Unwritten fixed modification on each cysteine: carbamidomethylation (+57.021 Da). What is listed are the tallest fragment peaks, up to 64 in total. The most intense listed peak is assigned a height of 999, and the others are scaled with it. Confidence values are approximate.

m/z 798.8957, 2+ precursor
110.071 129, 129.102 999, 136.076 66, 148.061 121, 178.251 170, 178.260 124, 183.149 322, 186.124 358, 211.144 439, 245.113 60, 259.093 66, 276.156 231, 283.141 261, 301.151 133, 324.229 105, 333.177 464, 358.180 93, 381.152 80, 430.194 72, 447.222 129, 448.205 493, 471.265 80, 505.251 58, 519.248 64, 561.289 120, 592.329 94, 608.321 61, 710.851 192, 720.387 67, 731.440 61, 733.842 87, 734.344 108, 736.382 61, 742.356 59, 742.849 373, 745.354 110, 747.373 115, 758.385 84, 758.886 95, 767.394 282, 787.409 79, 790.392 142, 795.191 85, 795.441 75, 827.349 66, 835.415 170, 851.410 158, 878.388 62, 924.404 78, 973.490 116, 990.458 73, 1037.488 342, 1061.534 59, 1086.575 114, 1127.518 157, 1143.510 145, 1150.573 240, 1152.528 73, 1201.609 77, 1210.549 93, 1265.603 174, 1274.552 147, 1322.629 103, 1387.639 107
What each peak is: y1 +E (148.061); y2 +K (276.156); y3 +G (333.177); y4 +N (447.222); y12^2 (742.356); b2 +LP (211.144); b3 +I (324.229); b4 +M(+15.99) (471.265); b5 +H (608.321); b6 +Q (736.382); b7 +D (851.410); b8 +W (1037.488); b8^2 (519.248); b9 +L (1150.573); y4-NH3 (430.194); y12-NH3^2 (733.842); b7-CH4SO (787.409); b8-CH4SO (973.490); b9-CH4SO (1086.575); a2 (183.149); int PIM(+15.99) (358.180); int HQD (381.152); imm H (110.071); y12-NH3^2 13C (734.344)
ID: LPIM(+15.99)HQDWLNGKE
Estimated probability: 99%
Modifications: oxidation on M4; Molecular formula: C71H109N19O21S; Precursor error: +0.1 ppm; Bonds covered: 12 of 12; Residues the ladder does not order: none

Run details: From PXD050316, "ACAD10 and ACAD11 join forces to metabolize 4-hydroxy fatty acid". The biological source of the sample is Homo sapiens. The study examines how ACAD10 and ACAD11 metabolize 4-hydroxy fatty acids and how ACAD10 is internally cleaved during maturation. This dataset contains proteomic analysis of HA-tagged ACAD10 pulled down from HepG2 cells, used to map the internal cleavage site of ACAD10 by searching with trypsin or GluC (semi-specific) digestion settings. Sample conditions: material: cell lysate affinity pull-down; extract: anti-HA pull-down. Digestion enzyme: Glu-C. For these measurements the instrument was Orbitrap Fusion Lumos and fragmentation was done by HCD.